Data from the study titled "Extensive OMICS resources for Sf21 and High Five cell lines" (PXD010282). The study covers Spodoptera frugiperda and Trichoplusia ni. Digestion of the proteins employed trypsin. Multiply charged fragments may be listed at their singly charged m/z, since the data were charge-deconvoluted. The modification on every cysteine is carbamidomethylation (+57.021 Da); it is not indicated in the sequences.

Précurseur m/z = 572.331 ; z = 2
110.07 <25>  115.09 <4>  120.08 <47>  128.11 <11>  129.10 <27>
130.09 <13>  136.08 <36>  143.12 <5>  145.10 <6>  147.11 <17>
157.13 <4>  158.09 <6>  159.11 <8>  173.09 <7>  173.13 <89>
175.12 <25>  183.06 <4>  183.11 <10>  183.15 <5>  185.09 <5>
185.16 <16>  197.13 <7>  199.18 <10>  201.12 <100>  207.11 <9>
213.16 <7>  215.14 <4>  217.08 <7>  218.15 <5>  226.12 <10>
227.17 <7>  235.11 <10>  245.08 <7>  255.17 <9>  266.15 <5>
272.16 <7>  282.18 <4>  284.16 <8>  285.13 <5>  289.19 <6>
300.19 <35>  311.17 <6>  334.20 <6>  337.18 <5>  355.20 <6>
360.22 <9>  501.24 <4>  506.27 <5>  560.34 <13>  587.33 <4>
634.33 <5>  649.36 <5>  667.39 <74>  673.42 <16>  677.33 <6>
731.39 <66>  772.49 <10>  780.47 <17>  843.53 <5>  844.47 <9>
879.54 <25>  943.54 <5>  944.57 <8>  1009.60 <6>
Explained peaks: [(158.09, "y1-NH3"), (173.13, "a2"), (175.12, "y1"), (183.11, "b2-H2O"), (201.12, "b2"), (282.18, "b3-H2O"), (300.19, "b3"), (506.27, "y4"), (634.33, "y5"), (667.39, "y6-CH4SO"), (731.39, "y6"), (780.47, "y7-CH4SO"), (844.47, "y7"), (879.54, "y8-CH4SO"), (943.54, "y8")]
ID: TVVLPQIM[Oxidation]AR
Certainty: 0.99
Other candidates: -
Mods: oxidation on M8 | Formula: C50H90N14O14S | Calculated mass: 1142.6482 Da | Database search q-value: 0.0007 | Taxon: Spodoptera frugiperda | Precursor neutral mass: 1142.647 Da